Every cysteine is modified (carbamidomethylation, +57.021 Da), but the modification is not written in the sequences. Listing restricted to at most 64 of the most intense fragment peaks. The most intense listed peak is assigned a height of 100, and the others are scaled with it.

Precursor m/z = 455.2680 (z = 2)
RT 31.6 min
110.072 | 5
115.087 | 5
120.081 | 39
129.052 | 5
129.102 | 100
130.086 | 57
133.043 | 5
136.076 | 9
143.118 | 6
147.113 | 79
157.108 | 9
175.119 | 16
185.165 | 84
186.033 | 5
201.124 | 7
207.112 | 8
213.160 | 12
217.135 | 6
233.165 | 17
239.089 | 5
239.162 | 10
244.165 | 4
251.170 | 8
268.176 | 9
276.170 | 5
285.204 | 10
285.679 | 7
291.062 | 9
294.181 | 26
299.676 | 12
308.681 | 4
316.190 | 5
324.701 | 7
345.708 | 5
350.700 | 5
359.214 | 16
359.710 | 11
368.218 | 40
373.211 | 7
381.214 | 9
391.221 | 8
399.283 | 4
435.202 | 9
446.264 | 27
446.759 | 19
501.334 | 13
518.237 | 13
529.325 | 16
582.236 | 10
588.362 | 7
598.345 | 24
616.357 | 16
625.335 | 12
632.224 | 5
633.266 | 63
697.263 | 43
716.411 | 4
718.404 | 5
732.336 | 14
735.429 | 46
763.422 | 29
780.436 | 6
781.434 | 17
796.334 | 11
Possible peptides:
* KSFRPFK, 0.60
* something unlisted, 0.40
Interpreted peaks:
ion	m/z
y1	147.113
y2	294.181
y6	781.434
y6²⁺	391.221
b5	616.357
b5²⁺	308.681
b6	763.422
y1-H2O	129.102
y1-NH3	130.086
y2-H2O	276.170
y4-H2O	529.325
b5-H2O	598.345
b5-H2O²⁺	299.676
b6-H2O²⁺	373.211
a5	588.362
a6	735.429
p-H2O²⁺	446.264
p-NH3²⁺	446.759
imm F	120.081
Probable second peptide in the scan: LVDM(ox)MER, 2+, precursor 455.21. Ions: y1 175.119, b2 213.160, y3 435.202, y4 582.236, y5 697.263, y6 796.334

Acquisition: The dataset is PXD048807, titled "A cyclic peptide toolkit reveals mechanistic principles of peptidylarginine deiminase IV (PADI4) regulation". The sample material stems from Mus musculus. Recorded for this sample: strain: E14 mouse embryonic stem cells; material: cell lysate; genotype: stable expression of human PADI4; extract: cyclic peptide pull-down. Digestion enzyme: trypsin. Spectra were acquired by HCD fragmentation; the instrument was Q Exactive.